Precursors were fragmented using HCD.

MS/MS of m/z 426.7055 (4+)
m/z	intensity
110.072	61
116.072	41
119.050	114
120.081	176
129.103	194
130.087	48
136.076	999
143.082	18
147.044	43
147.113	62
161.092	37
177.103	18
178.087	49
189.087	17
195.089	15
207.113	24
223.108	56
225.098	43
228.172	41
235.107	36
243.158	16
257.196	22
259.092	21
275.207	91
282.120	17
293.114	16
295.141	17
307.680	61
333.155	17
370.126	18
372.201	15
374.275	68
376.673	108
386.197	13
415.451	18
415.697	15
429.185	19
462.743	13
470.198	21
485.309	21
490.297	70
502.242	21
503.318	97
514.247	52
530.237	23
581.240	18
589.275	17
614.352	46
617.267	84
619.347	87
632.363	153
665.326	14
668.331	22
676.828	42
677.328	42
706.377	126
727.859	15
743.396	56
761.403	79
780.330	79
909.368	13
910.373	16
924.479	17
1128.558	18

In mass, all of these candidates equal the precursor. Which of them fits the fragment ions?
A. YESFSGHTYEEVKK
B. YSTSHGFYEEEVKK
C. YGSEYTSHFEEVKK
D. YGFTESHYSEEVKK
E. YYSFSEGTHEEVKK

Best fit: B

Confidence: 99%
Assigned peaks:
136.076	imm(Y)
129.103	y1-18
120.081	imm(F)
632.363	y5
503.318	y4
275.207	y2
780.330	b7
761.403	y6
374.275	y3
147.113	y1
110.072	imm(H)
307.680	y5-18^2
743.396	y6-18
223.108	a2
514.247	y13^3
130.087	y1-17
614.352	y5-18
225.098	internal-SH
677.328	y11^2 13C
676.828	y11^2
228.172	internal-VK
161.092	internal-ST-28
257.196	y2-18
259.092	internal-EE
485.309	y4-18
429.185	internal-SHGF
1128.558	y9
189.087	internal-ST
282.120	internal-SHG
293.114	internal-YE
243.158	y4-18^2
372.201	y6-18^2
195.089	internal-HG